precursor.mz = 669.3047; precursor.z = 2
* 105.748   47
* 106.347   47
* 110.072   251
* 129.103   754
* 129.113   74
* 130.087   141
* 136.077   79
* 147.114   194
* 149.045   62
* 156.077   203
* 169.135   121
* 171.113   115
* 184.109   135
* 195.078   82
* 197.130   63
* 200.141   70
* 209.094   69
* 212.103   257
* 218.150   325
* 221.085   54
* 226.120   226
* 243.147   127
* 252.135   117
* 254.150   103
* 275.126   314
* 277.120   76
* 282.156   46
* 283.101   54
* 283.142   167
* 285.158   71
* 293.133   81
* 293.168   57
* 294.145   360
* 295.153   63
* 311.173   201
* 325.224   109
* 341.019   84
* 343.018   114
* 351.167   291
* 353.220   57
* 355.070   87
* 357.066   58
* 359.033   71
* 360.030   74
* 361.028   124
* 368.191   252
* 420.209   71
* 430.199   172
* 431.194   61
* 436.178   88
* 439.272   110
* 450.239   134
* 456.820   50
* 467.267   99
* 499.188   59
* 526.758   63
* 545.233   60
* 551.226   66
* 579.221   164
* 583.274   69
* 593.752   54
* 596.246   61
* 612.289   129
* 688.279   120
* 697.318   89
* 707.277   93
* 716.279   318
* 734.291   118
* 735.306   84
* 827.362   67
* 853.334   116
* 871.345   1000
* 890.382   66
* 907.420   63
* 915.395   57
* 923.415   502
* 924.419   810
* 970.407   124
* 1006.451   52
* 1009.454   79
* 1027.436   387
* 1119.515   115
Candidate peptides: {"NPVGVPNDDHHH": "almost certain, 99%"}
Modifications: none
Elemental formula: C56H80N20O19
Theoretical neutral mass: 1336.5909 Da
Bond coverage: 8 of 11
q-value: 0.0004
Source protein: Cytochrome c oxidase subunit 4, mitochondrial (COX4, P04037)
Residues: 144-155
Precursor neutral mass: 1336.595 Da
Termini: one end was not made by the enzyme
Residues whose order the peaks leave open: P6-D9
What each peak is: imm H 110.07, y1 156.08, a2 184.11, b2-NH3 195.08, b2 212.10, PVG internal 254.15, y2-H2O 275.13, y2 293.13, b3-NH3 294.15, b3 311.17, b4-NH3 351.17, PVGV internal 353.22, b4 368.19, y3 430.20, y7(2+) 436.18, b5-NH3 450.24, b5 467.27, PNDDH internal 579.22, y11(2+) 612.29, PNDDHH internal 716.28, y7-H2O 853.33, y7 871.35, y8 970.41, y9 1027.44

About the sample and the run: Sample: Saccharomyces cerevisiae. Sample conditions: material: mitochondria; genotype: wild type; method: Orbitrap Exploris 480, DDA positive mode. Digested with trypsin. Fragmentation was carried out by HCD.